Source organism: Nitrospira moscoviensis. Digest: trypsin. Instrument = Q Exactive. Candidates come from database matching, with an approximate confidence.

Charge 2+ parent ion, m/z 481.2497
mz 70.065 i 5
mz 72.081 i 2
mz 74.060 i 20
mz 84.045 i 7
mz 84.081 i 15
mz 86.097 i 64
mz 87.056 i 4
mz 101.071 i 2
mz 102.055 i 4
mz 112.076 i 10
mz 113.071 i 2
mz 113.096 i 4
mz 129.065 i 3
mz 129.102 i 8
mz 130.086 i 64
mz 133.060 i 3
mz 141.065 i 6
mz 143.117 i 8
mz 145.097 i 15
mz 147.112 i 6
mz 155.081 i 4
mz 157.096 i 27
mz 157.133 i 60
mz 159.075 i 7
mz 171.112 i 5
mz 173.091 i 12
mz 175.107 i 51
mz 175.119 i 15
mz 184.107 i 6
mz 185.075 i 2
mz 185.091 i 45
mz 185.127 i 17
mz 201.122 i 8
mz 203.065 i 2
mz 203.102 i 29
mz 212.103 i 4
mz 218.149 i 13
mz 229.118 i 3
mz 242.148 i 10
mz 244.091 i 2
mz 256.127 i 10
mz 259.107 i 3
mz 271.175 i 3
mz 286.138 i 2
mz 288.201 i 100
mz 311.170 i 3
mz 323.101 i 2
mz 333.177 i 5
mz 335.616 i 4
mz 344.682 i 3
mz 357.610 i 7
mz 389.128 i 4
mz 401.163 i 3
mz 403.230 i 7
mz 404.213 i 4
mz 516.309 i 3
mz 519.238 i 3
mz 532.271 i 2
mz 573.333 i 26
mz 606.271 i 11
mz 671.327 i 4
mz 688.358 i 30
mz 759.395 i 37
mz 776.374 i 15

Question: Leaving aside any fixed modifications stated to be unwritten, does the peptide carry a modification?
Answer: Yes. On the peptide: deamidation on N4.

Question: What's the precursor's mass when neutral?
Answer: The neutral mass is 960.485 Da, from (m/z − 1.00728) × 2.

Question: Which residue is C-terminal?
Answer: That is arginine (R).

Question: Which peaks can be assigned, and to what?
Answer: 288.201 is y(2), 86.097 is immonium L/I, 175.107 is a(2), 185.091 is b(2)-H2O, 759.395 is y(7), 688.358 is y(6), 203.102 is b(2), 573.333 is y(5), 74.060 is a(1), 145.097 is internal TA-CO, 175.119 is y(1), 173.091 is internal TA, 256.127 is b(3)-H2O, 201.122 is internal LD-CO, 143.117 is internal GL-CO, 403.230 is y(3), 171.112 is internal GL, 155.081 is internal TA-H2O, 671.327 is y(6)-NH3, 271.175 is y(2)-NH3, 229.118 is internal LD, 401.163 is internal N[+0.9840]GLD, 516.309 is y(4), 344.682 is y(6)++, 244.091 is internal AN[+0.9840]G, 286.138 is internal N[+0.9840]GL

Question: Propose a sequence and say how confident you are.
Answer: TTAN[+0.9840]GLDIR [very high, 99%]

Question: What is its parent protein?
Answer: Daunorubicin/doxorubicin resistance ATP-binding protein DrrA (drrA, A0A0K2G7I3), residues 261 to 269.

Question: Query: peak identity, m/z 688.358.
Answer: It is y(6) at m/z 688.358: the last 6 residues (NGLDIR), charge 1+.